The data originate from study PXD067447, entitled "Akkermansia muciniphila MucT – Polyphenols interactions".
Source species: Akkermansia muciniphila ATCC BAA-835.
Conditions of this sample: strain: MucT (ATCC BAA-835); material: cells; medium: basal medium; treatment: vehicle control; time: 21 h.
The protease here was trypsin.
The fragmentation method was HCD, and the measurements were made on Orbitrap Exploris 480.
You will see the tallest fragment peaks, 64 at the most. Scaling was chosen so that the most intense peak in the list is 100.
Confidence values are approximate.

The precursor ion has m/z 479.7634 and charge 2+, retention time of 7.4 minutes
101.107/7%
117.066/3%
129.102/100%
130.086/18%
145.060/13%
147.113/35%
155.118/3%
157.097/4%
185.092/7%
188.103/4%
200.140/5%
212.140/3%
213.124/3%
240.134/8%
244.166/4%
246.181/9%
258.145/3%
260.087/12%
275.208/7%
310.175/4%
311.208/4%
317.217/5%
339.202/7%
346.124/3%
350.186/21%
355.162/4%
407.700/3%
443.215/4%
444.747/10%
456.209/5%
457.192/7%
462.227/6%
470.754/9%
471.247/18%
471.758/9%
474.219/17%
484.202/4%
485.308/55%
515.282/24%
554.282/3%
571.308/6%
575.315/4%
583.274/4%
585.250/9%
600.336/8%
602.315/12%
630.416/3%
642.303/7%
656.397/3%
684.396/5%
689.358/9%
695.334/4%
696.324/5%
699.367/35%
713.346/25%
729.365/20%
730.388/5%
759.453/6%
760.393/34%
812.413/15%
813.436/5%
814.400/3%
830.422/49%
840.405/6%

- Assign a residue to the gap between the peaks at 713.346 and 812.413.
  It works out to 99.067, which fits valine (V) (residue mass 99.068).

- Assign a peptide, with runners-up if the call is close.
  KTEDPAAVK
Estimated probability: 99%

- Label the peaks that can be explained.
  101.11 [a1]; 129.10 [y1-18]; 130.09 [y1-17]; 147.11 [y1]; 212.14 [b2-18]; 213.12 [b2-17]; 240.13 [internal PAA]; 246.18 [y2]; 317.22 [y3]; 339.20 [internal PAAV]; 346.12 [internal TED]; 355.16 [internal DPAA]; 456.21 [b4-18]; 457.19 [b4-17]; 470.75 [precursor-18(2+)]; 471.25 [precursor-17(2+)]; 474.22 [b4]; 485.31 [y5]; 600.34 [y6]; 642.30 [b6]; 695.33 [b7-18]; 696.32 [b7-17]; 713.35 [b7]; 812.41 [b8]; 830.42 [y8]
Further peaks fit a co-eluting peptide: SGDPSPSSPK, charge 2, m/z 479.73; its peaks: 145.06 [b2]; 244.17 [y2]; 260.09 [b3]; 515.28 [y5]; 602.32 [y6]; 699.37 [y7]